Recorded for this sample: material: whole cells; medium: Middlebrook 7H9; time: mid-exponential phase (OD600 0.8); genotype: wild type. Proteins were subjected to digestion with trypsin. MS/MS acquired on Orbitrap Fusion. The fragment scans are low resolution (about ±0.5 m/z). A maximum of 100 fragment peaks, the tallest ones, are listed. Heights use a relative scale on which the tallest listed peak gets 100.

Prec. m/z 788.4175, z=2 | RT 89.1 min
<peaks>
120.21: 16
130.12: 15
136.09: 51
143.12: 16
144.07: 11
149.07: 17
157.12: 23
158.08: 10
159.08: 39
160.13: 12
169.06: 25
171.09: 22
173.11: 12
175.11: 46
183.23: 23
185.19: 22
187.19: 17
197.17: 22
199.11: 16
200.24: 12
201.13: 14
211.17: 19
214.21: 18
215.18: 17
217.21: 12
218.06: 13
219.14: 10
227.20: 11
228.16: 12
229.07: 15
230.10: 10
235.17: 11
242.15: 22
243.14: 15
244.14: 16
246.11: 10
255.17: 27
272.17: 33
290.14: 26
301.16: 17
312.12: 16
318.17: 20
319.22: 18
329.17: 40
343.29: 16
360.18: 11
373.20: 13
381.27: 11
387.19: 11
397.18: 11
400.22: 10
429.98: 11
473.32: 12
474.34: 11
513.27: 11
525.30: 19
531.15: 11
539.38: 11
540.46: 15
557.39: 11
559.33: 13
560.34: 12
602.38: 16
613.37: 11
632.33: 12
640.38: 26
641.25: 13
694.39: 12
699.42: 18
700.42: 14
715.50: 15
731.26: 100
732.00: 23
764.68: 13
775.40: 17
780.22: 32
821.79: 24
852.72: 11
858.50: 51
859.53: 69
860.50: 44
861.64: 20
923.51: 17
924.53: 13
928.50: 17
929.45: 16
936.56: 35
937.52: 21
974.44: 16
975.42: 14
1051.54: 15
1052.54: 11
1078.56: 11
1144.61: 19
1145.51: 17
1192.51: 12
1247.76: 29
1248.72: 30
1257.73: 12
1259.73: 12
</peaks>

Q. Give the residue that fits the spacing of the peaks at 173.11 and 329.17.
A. Observed difference: 156.06. Matching residue: arginine (R). Residue mass: 156.10.

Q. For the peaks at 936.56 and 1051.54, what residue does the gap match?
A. The peaks are 114.98 apart, matching aspartate (D) with residue mass 115.03.

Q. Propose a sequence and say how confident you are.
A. DGRPVDFGSFLIPR (0.99)

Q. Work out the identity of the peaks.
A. y1 +R (175.11) | y2 +P (272.17) | y8 (936.56) | y9 +D (1051.54) | y11 +PV (1247.76) | y13²⁺ +GR (731.26) | b2 +DG (173.11) | b3 +R (329.17) | b5 +PV (525.30) | b6 +D (640.38) | b10 (1078.56) | y1-H2O (157.12) | y2-NH3 (255.17) | b3-NH3 (312.12) | a3 (301.16) | imm F (120.21) | b6+i (641.25) | y8+i (937.52) | y9+i (1052.54)

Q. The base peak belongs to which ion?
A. The ion at m/z 731.26 is y13²⁺, corresponding to the last 13 residues (GRPVDFGSFLIPR), charge 2+.

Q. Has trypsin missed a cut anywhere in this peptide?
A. No missed cleavages.